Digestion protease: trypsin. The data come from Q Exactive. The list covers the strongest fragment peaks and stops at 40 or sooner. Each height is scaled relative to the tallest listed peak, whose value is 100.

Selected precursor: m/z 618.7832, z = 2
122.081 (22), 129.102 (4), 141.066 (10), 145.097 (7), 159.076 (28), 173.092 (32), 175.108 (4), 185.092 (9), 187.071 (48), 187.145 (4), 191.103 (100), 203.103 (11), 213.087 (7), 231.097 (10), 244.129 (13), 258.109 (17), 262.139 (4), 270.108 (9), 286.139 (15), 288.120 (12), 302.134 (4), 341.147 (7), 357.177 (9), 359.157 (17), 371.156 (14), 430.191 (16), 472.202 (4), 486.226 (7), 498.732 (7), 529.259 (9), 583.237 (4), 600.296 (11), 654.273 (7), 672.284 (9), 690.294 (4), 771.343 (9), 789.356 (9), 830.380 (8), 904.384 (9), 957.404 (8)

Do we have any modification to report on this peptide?
The answer is no.

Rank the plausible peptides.
GETTTEAVDAATA
Assignment confidence: 0.99

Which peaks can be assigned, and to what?
| m/z | ion |
|---|---|
| 191.103 | y2 |
| 262.139 | y3 |
| 187.071 | b2 |
| 288.120 | b3 |
| 690.294 | b7 |
| 789.356 | b8 |
| 904.384 | b9 |
| 173.092 | y2-H2O |
| 244.129 | y3-H2O |
| 430.191 | y5-H2O |
| 529.259 | y6-H2O |
| 600.296 | y7-H2O |
| 830.380 | y9-H2O |
| 270.108 | b3-H2O |
| 371.156 | b4-H2O |
| 472.202 | b5-H2O |
| 672.284 | b7-H2O |
| 771.343 | b8-H2O |
| 957.404 | b10-H2O |
| 159.076 | a2 |
| 175.108 | TT-CO internal |
| 185.092 | TT-H2O internal |
| 203.103 | TT internal |
| 213.087 | ET-H2O internal |
| 231.097 | ET internal |
| 258.109 | DAA internal |
| 286.139 | AVD internal |
| 302.134 | TEA internal |
| 357.177 | AVDA internal |
| 359.157 | DAAT internal |

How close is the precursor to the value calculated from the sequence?
That is an error of +0.1 ppm, since the calculated m/z is 618.7831.